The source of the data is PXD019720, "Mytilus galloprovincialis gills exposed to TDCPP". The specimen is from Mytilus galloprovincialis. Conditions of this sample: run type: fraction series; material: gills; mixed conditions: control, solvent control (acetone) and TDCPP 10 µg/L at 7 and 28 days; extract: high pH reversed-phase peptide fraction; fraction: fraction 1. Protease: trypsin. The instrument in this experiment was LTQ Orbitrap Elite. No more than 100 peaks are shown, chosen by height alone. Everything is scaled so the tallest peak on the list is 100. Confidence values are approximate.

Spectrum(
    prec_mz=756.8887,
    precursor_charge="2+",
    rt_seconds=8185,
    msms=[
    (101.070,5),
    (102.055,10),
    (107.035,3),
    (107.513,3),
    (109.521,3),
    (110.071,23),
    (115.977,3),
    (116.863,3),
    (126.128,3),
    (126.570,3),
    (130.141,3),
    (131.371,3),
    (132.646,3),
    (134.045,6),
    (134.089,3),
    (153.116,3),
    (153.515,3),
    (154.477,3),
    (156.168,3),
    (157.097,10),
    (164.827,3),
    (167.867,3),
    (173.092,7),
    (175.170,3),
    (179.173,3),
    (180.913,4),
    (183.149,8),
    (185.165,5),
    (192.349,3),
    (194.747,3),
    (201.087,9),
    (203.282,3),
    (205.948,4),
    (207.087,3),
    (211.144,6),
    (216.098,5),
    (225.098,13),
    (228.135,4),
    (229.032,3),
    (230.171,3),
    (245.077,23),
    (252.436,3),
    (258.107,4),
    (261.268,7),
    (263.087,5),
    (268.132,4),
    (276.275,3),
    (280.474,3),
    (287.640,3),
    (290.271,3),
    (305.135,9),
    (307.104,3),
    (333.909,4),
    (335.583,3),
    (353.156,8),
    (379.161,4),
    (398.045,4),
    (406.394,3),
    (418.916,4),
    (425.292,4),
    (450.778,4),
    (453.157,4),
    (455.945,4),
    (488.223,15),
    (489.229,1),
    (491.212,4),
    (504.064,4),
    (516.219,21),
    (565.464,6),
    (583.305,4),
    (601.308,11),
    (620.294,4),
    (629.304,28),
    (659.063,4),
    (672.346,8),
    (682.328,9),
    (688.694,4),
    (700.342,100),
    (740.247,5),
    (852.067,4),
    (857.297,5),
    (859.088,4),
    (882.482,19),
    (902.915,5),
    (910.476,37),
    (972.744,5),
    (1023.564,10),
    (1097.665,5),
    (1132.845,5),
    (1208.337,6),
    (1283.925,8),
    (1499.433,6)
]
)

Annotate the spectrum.
134.045 y1, 263.087 y2, 225.098 b2, 353.156 b3, 516.219 b4, 629.304 b5, 700.342 b6, 910.476 b8, 1023.564 b9, 245.077 y2-H2O, 207.087 b2-H2O, 682.328 b6-H2O, 488.223 a4, 601.308 a5, 672.346 a6, 882.482 a8, 157.097 int VG, 173.092 int AE-CO, 183.149 int PL-CO, 201.087 int AE, 211.144 int PL, 216.098 int SQ, 228.135 int VGA, 258.107 int GAE, 379.161 int SQY, 101.070 imm(Q), 102.055 imm(E), 110.071 imm(H), 126.128 reporter, 130.141 reporter, 489.229 a4 isotope

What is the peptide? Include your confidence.
HSQYLAPLIVGAED [0.99]

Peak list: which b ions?
b2, b3, b4, b5, b6, b8 and b9.

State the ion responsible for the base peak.
m/z 700.342 is identified as b6, representing the first 6 residues (HSQYLA), charge 1+.

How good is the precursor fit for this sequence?
The mass error is +0.6 ppm, as the calculated m/z is 756.8883.

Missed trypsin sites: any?
No missed sites.